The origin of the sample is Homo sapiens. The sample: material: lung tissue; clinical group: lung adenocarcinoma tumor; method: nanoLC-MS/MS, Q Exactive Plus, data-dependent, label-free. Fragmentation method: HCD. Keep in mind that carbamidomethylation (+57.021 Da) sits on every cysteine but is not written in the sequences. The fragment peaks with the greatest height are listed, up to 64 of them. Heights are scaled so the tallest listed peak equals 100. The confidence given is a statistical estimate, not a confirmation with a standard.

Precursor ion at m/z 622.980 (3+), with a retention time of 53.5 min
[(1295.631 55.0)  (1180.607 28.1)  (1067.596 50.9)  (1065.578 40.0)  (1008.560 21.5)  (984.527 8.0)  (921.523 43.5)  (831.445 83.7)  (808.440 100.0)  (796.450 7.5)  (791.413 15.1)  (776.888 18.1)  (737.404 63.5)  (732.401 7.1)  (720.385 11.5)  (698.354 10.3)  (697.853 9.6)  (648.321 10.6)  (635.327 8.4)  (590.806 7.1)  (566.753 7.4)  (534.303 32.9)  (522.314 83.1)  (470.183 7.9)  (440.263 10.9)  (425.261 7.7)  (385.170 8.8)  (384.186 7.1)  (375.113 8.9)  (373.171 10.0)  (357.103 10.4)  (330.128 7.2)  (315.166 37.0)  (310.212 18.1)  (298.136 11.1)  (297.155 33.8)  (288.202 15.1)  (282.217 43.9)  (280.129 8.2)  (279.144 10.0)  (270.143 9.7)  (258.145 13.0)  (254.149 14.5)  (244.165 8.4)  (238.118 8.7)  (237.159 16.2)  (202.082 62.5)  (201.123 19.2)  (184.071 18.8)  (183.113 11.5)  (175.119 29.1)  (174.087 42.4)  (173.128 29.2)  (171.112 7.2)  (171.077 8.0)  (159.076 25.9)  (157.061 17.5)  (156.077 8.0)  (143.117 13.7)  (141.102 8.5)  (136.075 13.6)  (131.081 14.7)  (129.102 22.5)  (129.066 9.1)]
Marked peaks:
y7: 808.440
y4: 522.314
y6: 737.404
b2: 202.082
y12: 1295.631
y8: 921.523
a2: 174.087
y10: 1065.578
b3: 315.166
b3-H2O: 297.155
internal-SI-CO: 173.128
y1: 175.119
y11: 1180.607
internal-SA: 159.076
y9: 1008.560
internal-SI: 201.123
b2-H2O: 184.071
y15 2+: 776.888
y2: 288.202
y7-NH3: 791.413
internal-SA-CO: 131.081
internal-AV-CO: 143.117
internal-SAV: 258.145
internal-SI-H2O: 183.113
b3-NH3: 298.136
y12 2+: 648.321
y13 2+ M+1: 698.354
internal-SAVD: 373.171
y13 2+: 697.853
internal-DN[+0.9840]GS: 375.113
b4-NH3: 385.170
y3: 425.261
internal-VDN[+0.9840]: 330.128
internal-AV: 171.112
y11 2+: 590.806
b4-H2O: 384.186
Ranking: {"NSISAVDN[+0.9840]GSLANTPHLR": "99%"}
Calculated monoisotopic mass: 1865.9232 Da; Intensity explained: 67%; Bonds covered: 14 of 17; Source protein: Decorin (DCN, P07585); Location: 255-272; Neutral mass: 1865.918 Da